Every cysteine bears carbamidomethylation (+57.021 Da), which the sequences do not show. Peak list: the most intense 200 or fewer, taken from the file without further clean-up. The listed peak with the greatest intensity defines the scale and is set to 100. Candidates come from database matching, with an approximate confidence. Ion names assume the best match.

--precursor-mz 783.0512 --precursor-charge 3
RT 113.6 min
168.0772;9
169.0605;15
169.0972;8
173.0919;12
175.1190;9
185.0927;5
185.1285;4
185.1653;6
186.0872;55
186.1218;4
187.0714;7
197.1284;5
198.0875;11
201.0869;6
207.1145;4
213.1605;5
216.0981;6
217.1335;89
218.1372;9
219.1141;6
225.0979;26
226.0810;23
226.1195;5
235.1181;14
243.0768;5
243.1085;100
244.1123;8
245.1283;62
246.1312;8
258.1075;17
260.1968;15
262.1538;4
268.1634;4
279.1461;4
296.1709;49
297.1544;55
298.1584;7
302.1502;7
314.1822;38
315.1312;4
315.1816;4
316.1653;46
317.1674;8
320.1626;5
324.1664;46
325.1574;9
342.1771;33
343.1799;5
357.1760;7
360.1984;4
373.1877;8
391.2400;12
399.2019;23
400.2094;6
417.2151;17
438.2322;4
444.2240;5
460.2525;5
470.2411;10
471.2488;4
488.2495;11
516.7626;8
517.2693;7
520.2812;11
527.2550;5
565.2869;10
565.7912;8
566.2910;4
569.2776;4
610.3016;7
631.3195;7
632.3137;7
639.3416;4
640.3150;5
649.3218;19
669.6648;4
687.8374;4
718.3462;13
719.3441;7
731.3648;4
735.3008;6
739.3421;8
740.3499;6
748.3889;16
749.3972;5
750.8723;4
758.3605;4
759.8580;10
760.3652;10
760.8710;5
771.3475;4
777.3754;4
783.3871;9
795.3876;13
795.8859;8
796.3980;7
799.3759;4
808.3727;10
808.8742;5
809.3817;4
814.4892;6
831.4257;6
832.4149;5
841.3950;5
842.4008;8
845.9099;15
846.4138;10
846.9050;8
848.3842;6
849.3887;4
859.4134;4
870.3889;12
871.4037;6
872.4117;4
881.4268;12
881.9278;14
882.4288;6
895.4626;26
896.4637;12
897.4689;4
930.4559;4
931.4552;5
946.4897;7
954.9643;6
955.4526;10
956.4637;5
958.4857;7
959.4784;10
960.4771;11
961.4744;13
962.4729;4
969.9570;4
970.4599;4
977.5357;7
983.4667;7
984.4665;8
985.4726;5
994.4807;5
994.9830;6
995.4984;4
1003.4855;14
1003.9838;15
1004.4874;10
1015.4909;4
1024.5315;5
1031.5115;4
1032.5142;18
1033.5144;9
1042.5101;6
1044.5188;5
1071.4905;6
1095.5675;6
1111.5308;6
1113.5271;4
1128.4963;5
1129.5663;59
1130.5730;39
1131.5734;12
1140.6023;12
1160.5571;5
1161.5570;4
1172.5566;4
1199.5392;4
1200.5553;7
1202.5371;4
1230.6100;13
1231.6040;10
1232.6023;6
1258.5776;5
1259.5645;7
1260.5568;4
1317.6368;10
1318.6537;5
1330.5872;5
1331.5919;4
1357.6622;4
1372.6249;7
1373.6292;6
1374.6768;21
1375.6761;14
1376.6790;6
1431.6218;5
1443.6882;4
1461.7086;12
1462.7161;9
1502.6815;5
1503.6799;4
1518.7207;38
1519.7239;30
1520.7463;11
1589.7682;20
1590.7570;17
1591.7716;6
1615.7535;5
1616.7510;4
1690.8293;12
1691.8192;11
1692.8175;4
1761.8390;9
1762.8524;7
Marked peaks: 168.0772 = b2-H2O | 169.0605 = b2-NH3 | 173.0919 = internal-AT | 186.0872 = b2 | 197.1284 = internal-VP | 198.0875 = internal-AGS-H2O | 216.0981 = internal-AGS | 217.1335 = internal-PF-CO | 218.1372 = internal-PF-CO M+1 | 219.1141 = internal-FA | 225.0979 = b3-H2O | 226.0810 = b3-NH3 | 235.1181 = internal-PH | 243.1085 = b3 | 244.1123 = b3 M+1 | 245.1283 = internal-PF | 246.1312 = internal-PF M+1 | 260.1968 = y2 | 302.1502 = internal-FAT-H2O | 314.1822 = a4 | 316.1653 = y5-H2O 2+ | 320.1626 = internal-FAT | 324.1664 = b4-H2O | 342.1771 = b4 | 343.1799 = b4 M+1 | 391.2400 = y3 | 417.2151 = internal-PFAT | 488.2495 = internal-PFATA | 516.7626 = y8 2+ | 517.2693 = y8 2+ M+1 | 520.2812 = y4 | 565.2869 = y9 2+ | 565.7912 = y9 2+ M+1 | 566.2910 = y9 2+ M+2 | 569.2776 = b6-NH3 | 610.3016 = internal-PHFVE | 631.3195 = y5-H2O | 640.3150 = b7-NH3 | 649.3218 = y5 | 687.8374 = y12 2+ | 718.3462 = b16-NH3 2+ | 731.3648 = y13 2+ | 739.3421 = internal-PHFVEE | 740.3499 = internal-PHFVEE M+1 | 748.3889 = y6 | 749.3972 = y6 M+1 | 750.8723 = y14-H2O 2+ | 759.8580 = y14 2+ | 760.3652 = y14 2+ M+1 | 760.8710 = y14 2+ M+2 | 777.3754 = parent-NH3 3+ | 795.3876 = y15 2+ | 795.8859 = y15 2+ M+1 | 841.3950 = b18-NH3 2+ | 845.9099 = y16 2+ | 846.4138 = y16 2+ M+1 | 881.4268 = y17 2+ | 881.9278 = y17 2+ M+1 | 882.4288 = y17 2+ M+2 | 895.4626 = y7 | 896.4637 = y7 M+1 | 897.4689 = y7 M+2 | 954.9643 = y18 2+ | 955.4526 = b11-H2O | 956.4637 = b11-H2O M+1 | 969.9570 = b20-H2O 2+ | 970.4599 = b20-H2O 2+ M+1 | 994.4807 = y19-H2O 2+ | 994.9830 = y19-H2O 2+ M+1 | 1003.4855 = y19 2+ | 1003.9838 = y19 2+ M+1 | 1004.4874 = y19 2+ M+2 | 1015.4909 = y8-NH3 | 1032.5142 = y8 | 1033.5144 = y8 M+1 | 1044.5188 = y20-NH3 2+ | 1129.5663 = y9 | 1130.5730 = y9 M+1 | 1131.5734 = y9 M+2 | 1200.5553 = b14-H2O | 1230.6100 = y10 | 1231.6040 = y10 M+1 | 1232.6023 = y10 M+2 | 1317.6368 = y11 | 1357.6622 = y12-NH3 | 1374.6768 = y12 | 1375.6761 = y12 M+1 | 1376.6790 = y12 M+2 | 1443.6882 = y13-H2O | 1461.7086 = y13 | 1462.7161 = y13 M+1 | 1518.7207 = y14 | 1519.7239 = y14 M+1 | 1589.7682 = y15 | 1690.8293 = y16 | 1691.8192 = y16 M+1 | 1692.8175 = y16 M+2 | 1761.8390 = y17 | 1762.8524 = y17 M+1
Likeliest peptide: QGGVPFATAGSGSTPHFVEEMLK 99%
Molecular formula: C104H159N27O33S; Matched intensity: 67%; Bonds covered: 20 of 22; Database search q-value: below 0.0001; Taxon: Cupriavidus metallidurans; Precursor neutral mass: 2346.132 Da

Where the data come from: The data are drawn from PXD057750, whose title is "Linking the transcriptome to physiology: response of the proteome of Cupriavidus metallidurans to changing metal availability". Species: Cupriavidus metallidurans CH34. Sample details: medium: Tris-buffered mineral salt medium with sodium gluconate. Peptides were generated by digestion with trypsin. Instrument and fragmentation method: Orbitrap Exploris 480, HCD.